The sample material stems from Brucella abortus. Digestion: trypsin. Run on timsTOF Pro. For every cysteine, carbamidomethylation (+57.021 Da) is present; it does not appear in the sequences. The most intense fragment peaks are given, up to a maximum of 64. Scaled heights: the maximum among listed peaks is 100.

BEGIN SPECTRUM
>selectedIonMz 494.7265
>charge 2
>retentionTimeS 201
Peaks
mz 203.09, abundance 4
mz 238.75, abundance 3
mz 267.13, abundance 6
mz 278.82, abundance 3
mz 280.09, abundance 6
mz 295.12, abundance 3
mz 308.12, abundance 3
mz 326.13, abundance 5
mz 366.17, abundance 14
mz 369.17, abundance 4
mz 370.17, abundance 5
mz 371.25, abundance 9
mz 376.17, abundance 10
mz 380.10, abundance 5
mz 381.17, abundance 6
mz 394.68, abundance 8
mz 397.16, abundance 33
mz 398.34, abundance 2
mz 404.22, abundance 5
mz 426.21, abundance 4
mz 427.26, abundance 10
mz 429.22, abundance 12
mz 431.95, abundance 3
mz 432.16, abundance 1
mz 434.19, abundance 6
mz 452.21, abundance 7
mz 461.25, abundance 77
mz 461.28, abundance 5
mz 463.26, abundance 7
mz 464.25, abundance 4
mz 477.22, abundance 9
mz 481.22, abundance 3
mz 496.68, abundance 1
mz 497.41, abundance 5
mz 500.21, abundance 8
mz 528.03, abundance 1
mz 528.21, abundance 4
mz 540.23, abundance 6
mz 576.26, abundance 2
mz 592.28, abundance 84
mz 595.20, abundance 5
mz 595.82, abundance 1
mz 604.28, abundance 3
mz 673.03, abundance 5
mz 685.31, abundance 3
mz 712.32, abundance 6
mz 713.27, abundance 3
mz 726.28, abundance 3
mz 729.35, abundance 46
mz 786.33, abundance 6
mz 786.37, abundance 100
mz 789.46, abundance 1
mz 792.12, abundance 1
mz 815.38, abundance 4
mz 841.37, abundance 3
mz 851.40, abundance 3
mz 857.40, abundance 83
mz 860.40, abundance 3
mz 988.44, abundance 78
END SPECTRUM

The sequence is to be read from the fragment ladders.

Precursor m/z = 494.7265, charge = 2+, neutral mass = 987.438 Da.

y series (read from the C-terminus; start 19.018, water plus a proton):
y 404.22: +385.20 = a gap that this step does not resolve
y 461.25: +57.03 = G
y 592.28: +131.03 = M
y 729.35: +137.07 = H
y 786.37: +57.02 = G
y 857.40: +71.03 = A
Gap from the last y ion to MH+: 131.05 = M

b ions, from the N-terminus, starting at a proton (1.007):
b2 203.09: +202.08 = possibly A + M, or T + T (order not shown)
b4 397.16: +194.07 = possibly G + H (order not shown)
b5 528.21: +131.05 = M
b 713.27: +185.06 = a gap that this step does not resolve
Subtracting water and the last b ion from MH+: 257.17 = possibly R + T (order not shown)

Across the two ladders, b 713.27 to the complement of y 404.22: 128.04 = Q

So far the sequence reads MAGHMGQ(257.17 Da), with masses in place of the unread parts.

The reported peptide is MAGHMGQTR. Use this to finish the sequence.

TR accounts for the 257.17 gap (calc. 257.149).
Peptide mass: 987.438 Da (calculated).

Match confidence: secure, 99%
Peaks accounted for: y3+ 404.22; y4+ 461.25; y5+ 592.28; y6+ 729.35; y7+ 786.37; y8+ 857.40; b2+ 203.09; b4+ 397.16; b5+ 528.21; b7+ 713.27; y6-NH3+ 712.32; a4+ 369.17; a5+ 500.21; parent+ 988.44